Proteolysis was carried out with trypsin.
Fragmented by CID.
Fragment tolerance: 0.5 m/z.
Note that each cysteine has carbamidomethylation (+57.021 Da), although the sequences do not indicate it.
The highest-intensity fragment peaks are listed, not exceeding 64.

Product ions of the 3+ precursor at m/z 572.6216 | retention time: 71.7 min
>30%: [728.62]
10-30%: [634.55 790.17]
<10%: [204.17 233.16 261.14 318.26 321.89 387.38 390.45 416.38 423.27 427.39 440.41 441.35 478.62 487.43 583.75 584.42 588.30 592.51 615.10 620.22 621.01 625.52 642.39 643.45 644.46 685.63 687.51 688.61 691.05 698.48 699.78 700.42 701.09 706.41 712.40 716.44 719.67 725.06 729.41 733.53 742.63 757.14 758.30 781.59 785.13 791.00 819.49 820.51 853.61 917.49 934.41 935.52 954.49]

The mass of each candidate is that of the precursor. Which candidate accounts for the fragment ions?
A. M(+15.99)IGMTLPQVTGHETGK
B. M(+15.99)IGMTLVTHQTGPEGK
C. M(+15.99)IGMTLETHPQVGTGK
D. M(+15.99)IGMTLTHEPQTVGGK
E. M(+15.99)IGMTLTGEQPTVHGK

Pick B, M(+15.99)IGMTLVTHQTGPEGK. Matched b and y ions by option: 12 for A, 17 for B, 10 for C, 9 for D and 10 for E.

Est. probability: 99%
Peak labels: a2 233.16 | b2 261.14 | y8++ 427.39 | y11++ 583.75 | y6 588.30 | y12++ 634.55 | y13++ 699.78 | y7 716.44 | y14++ 728.62 | b14++ 757.14 | y15++ 785.13